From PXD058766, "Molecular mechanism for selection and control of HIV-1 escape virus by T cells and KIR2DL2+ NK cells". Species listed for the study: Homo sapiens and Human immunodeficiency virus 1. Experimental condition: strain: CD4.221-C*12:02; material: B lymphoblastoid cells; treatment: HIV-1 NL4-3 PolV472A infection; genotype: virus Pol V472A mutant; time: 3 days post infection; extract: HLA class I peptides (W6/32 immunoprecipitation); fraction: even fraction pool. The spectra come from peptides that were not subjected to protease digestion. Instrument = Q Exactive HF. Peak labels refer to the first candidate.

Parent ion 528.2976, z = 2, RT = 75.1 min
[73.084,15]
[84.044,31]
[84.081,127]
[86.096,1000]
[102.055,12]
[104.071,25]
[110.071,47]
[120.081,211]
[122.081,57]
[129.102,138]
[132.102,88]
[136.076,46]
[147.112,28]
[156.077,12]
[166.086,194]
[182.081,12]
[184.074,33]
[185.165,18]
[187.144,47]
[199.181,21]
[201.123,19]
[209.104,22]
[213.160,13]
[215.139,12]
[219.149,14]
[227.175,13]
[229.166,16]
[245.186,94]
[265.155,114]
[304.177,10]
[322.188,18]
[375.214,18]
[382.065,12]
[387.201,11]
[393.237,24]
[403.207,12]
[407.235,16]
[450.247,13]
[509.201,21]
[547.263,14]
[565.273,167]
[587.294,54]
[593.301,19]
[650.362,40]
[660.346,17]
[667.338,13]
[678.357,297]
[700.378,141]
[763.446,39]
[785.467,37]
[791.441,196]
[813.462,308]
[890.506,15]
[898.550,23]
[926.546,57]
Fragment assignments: 166.09 = y1, 265.16 = y2, 209.10 = b2, 322.19 = b3, 450.25 = b4, 565.27 = b5, 678.36 = b6, 791.44 = b7, 890.51 = b8, 304.18 = b3-H2O, 547.26 = b5-H2O, 660.35 = b6-H2O, 650.36 = a6, 763.45 = a7, 185.17 = int. LV-CO, 199.18 = int. LL-CO, 213.16 = int. LV, 227.18 = int. LL, 84.04 = Imm-Q-NH3, 86.10 = Imm-L/I, 110.07 = Imm-H, 120.08 = Imm-F
Ranked matches: {"HAIQDLLVF": 0.99}
Chemical formula: C50H78N12O13
Bond coverage: 7 of 8
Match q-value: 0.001
Protein match: Inhibitor of Bruton tyrosine kinase (IBTK, Q9P2D0)
Taxon: Homo sapiens
Order not shown by the fragments: H1-A2